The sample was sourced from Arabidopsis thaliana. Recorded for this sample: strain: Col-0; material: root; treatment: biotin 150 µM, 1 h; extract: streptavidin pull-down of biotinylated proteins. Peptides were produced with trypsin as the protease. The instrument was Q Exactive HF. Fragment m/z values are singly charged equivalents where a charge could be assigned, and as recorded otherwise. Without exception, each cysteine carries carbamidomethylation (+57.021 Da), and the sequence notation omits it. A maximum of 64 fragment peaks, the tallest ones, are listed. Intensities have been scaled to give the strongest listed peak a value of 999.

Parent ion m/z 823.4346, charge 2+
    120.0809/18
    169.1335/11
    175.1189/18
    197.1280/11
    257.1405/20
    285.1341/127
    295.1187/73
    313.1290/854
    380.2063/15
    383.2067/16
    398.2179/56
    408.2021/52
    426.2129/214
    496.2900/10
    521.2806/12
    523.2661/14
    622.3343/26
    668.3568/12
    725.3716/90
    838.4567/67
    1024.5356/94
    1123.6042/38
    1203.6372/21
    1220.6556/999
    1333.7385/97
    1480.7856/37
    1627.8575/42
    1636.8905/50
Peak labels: immonium F = 120.08; internal-PV-28 = 169.13; y1 = 175.12; internal-PV = 197.13; a2 = 285.13; b2-18 = 295.12; b2 = 313.13; internal-PVW = 383.21; a3 = 398.22; b3-18 = 408.20; b3 = 426.21; internal-LPVW = 496.29; y5 = 521.28; b4 = 523.27; b5 = 622.33; y6 = 668.36; y7 = 725.37; y8 = 838.46; y9 = 1024.54; y10 = 1123.60; y11-17 = 1203.64; y11 = 1220.66; y12 = 1333.74
Best hit: (fo)-FHLPVWLGFGAAFR
Certainty: good
Theoretical neutral mass: 1644.8565 Da
Precursor error: -1.1 ppm
Matched intensity: 95%
Precursor neutral mass: 1644.855 Da
Residues the ladder does not order: F1-H2, G10-F13